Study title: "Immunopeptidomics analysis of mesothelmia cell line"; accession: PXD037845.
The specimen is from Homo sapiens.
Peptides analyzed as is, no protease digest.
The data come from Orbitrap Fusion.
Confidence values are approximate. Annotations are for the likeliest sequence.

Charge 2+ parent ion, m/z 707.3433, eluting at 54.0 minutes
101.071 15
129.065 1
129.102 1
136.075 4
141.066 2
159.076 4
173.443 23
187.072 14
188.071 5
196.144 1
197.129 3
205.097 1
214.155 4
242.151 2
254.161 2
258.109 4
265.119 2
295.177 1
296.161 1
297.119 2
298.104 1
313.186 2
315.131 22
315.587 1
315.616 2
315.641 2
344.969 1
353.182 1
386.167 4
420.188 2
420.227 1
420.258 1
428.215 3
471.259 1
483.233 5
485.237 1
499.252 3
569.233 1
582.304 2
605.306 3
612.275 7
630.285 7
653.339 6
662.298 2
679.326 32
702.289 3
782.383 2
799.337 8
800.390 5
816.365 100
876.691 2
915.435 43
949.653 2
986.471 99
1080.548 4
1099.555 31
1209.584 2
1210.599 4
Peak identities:
205.097: y1
816.365: y6
915.435: y7
986.471: y8
1099.555: y9
187.072: b2
315.131: b3
428.215: b4
499.252: b5
1080.548: b10
1209.584: b11
702.289: y5-NH3
799.337: y6-NH3
297.119: b3-H2O
298.104: b3-NH3
159.076: a2
471.259: a5
197.129: int. VP
214.155: int. QI-CO
242.151: int. QI
254.161: int. PR
258.109: int. EQ
313.186: int. QIA
483.233: int. PRND
612.275: int. PRNDE
101.071: immonium Q
Ranking:
1. GEQIAVPRNDEW	secure, 99%
Calculated mass: 1412.6684 Da; Matched intensity: 75%; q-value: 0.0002; From protein: Cytoplasmic dynein 1 intermediate chain 2 (DYNC1I2, Q13409); Residues: 600-611; Organism: Homo sapiens; Observed mass: 1412.672 Da